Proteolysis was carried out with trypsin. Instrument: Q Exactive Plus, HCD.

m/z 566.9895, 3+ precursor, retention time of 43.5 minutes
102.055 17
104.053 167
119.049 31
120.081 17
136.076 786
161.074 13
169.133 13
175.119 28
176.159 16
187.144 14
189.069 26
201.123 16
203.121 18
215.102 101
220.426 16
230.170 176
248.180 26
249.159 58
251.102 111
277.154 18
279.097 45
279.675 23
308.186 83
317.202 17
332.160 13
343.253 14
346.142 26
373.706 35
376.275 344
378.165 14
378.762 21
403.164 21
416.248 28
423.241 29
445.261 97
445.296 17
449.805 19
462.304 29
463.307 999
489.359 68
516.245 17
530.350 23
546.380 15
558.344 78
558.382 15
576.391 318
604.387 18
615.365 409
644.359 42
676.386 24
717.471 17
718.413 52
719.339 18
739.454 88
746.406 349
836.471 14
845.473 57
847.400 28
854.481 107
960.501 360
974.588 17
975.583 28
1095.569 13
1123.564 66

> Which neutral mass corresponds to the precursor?
It comes to 1697.947 Da, via (m/z − 1.00728) × 3.

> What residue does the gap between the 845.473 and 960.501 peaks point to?
For a gap of 115.028, the match is aspartate (D), with residue mass 115.027.

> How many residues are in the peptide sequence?
Its length is 11 residues.

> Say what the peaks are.
y1 +K[TMT6plex] (376.275); y2 +S (463.307); y3 +L (576.391); y4 +Y (739.454); y5 +D (854.481); b1 +[TMT6plex]-S (317.202); b2 +Q (445.261); b3 +L (558.344); b4 +G (615.365); b5 +M (746.406); b6 +V (845.473); b7 +D (960.501); b8 +Y (1123.564); y2-18 (445.296); y3-18 (558.382); y5-18 (836.471); a3 (530.350); a5 (718.413); a8 (1095.569); internal GM-28 (161.074); internal GM (189.069); internal LS (201.123); internal VD (215.102); internal YL-28 (249.159); internal DY-28 (251.102); internal YL (277.154); internal DY (279.097); internal MVD (346.142); internal VDY (378.165); internal GMVD (403.164); imm. M (104.053); imm. Y (136.076); intact tag (230.170)

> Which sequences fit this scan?
[TMT6plex]-SQLGMVDYLSK[TMT6plex]
Confidence: 0.99

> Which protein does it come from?
L,D-transpeptidase catalytic domain (E8L03_10390, A0ABX6NGZ4), residues 318 to 328 (other genes whose proteins hold it: 1).